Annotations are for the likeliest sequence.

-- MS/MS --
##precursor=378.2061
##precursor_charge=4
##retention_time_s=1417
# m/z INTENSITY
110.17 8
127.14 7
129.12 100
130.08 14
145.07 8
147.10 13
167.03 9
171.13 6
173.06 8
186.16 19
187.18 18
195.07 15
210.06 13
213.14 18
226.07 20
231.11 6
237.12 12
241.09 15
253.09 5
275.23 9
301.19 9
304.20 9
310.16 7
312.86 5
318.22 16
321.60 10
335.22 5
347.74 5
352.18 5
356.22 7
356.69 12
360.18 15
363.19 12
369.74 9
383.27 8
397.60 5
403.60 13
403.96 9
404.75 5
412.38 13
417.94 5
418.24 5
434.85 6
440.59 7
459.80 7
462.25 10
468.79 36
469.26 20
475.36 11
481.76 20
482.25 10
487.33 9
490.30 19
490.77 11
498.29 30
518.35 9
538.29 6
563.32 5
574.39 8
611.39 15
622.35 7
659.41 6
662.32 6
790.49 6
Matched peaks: 129.12 -> y1-H2O, 468.79 -> y9 2+ or b9 2+, 147.10 -> y1, 475.36 -> y4, 275.23 -> y2, 518.35 -> b10 2+, 574.39 -> y5, 145.07 -> a1, 173.06 -> b1, 110.17 -> immonium H
Top candidate: (+43.01)-EESGKPGAHVTVKK [85%]
Modified residues: carbamylation on the N-terminus
Molecular formula: C64H108N20O22
Calculated monoisotopic mass: 1508.7947 Da
Error: +0.4 ppm
Intensity explained: 27%
Backbone bonds with an ion: 5 of 13
Source protein: Heterogeneous nuclear ribonucleoproteins A2/B1 (HNRNPA2B1, P22626)
Protein positions: 100-113
Taxon: Homo sapiens
Residues whose order the peaks leave open: E2-H9, T11-V12

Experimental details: The origin of the sample is Homo sapiens. Protease for the digest: trypsin. Fragmentation was carried out by HCD, with Orbitrap Fusion Lumos as the instrument. Low-resolution MS/MS; allow 0.5 m/z on fragment masses.